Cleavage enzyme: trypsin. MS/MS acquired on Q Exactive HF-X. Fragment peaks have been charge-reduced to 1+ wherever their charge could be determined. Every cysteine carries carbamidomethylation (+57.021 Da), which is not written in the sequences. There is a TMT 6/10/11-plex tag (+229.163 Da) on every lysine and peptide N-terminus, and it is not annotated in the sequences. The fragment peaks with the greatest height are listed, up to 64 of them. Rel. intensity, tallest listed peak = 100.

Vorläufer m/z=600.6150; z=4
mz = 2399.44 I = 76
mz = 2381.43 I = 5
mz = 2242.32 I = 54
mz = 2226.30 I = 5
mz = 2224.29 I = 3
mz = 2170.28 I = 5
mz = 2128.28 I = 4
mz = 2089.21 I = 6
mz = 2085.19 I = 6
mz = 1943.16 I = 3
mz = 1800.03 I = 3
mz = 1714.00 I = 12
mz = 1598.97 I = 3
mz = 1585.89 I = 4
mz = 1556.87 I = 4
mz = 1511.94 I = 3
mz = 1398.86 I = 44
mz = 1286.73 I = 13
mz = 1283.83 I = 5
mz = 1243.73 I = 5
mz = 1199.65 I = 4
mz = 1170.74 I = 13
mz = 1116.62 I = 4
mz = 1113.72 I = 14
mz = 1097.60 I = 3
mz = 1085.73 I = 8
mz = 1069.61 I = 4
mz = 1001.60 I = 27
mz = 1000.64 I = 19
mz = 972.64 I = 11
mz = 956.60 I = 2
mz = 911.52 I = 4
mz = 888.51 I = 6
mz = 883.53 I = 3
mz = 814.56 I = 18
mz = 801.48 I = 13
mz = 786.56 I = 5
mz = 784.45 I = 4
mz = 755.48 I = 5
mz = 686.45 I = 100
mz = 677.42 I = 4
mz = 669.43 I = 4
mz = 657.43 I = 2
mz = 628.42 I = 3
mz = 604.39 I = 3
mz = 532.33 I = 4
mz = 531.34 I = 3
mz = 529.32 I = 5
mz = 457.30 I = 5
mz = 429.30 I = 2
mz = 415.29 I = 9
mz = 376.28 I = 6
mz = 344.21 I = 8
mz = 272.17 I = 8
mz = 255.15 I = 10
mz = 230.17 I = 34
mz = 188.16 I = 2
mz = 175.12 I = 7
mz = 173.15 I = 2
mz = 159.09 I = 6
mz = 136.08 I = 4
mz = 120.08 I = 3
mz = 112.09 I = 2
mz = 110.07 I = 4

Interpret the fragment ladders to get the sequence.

Precursor: m/z 600.6150; charge: 4+; neutral mass: 2398.431 Da.

y ions read from the C-terminal end; the starting point is water plus a proton (19.018):
y1 175.12: +156.10 = R
y2 272.17: +97.05 = P
y4 686.45: +414.28 = a gap, perhaps G + K(+229.16)
y5 801.48: +115.03 = maybe D
y6 888.51: +87.03 = S
y7 1001.60: +113.09 = L/I
y8 1116.62: +115.02 = D
y10 1286.73: +170.11 = a gap, perhaps A + V, or G + L/I
y12 1585.89: +299.16 = a gap, perhaps L/I + W
y13 1943.16: +357.27 = K(+229.16)
MH+ minus the last y ion: 456.28 = a gap, perhaps L/I + N, or Q + V, after taking off the terminal +229.16

b-ion ladder, read starting at the N-terminus, from a single proton (1.007):
b1 344.21: +343.20 = N with the terminal +229.16
b2 457.30: +113.09 = L/I
b3 814.56: +357.26 = K(+229.16)
b4 1000.64: +186.08 = W
b5 1113.72: +113.08 = L/I
b6 1170.74: +57.02 = G
b7 1283.83: +113.09 = L/I
b8 1398.86: +115.03 = D
b9 1511.94: +113.08 = L/I
b10 1598.97: +87.03 = S
b11 1714.00: +115.03 = maybe D
b13 2128.28: +414.28 = a gap, perhaps G + K(+229.16)
Last b ion to MH+ minus water: 253.15 = a gap, perhaps P + R

Together the steps give NLKWLGLDLS<gap 115.03><gap 414.28>PR, with each open stretch written as its mass. Read L as L or I.

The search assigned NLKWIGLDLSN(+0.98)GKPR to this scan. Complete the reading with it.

The gap of 115.03 is N(+0.98), calculated 115.027.
The gap of 414.28 is GK(+229.16), calculated 414.279.
The peptide's calculated mass is 2398.431 Da.

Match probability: 99%
Annotated peaks: [(175.12, "y1"), (272.17, "y2"), (686.45, "y4"), (801.48, "y5"), (888.51, "y6"), (1001.60, "y7"), (1116.62, "y8"), (1286.73, "y10"), (1585.89, "y12"), (1943.16, "y13"), (344.21, "b1"), (457.30, "b2"), (814.56, "b3"), (1000.64, "b4"), (1113.72, "b5"), (1170.74, "b6"), (1283.83, "b7"), (1398.86, "b8"), (1511.94, "b9"), (1598.97, "b10"), (1714.00, "b11"), (2128.28, "b13"), (255.15, "y2-NH3"), (669.43, "y4-NH3"), (784.45, "y5-NH3"), (429.30, "a2"), (786.56, "a3"), (972.64, "a4"), (1085.73, "a5"), (2399.44, "p"), (415.29, "GK internal"), (657.43, "LKW internal"), (112.09, "R-NH3 immonium"), (159.09, "W immonium"), (230.17, "intact tag")]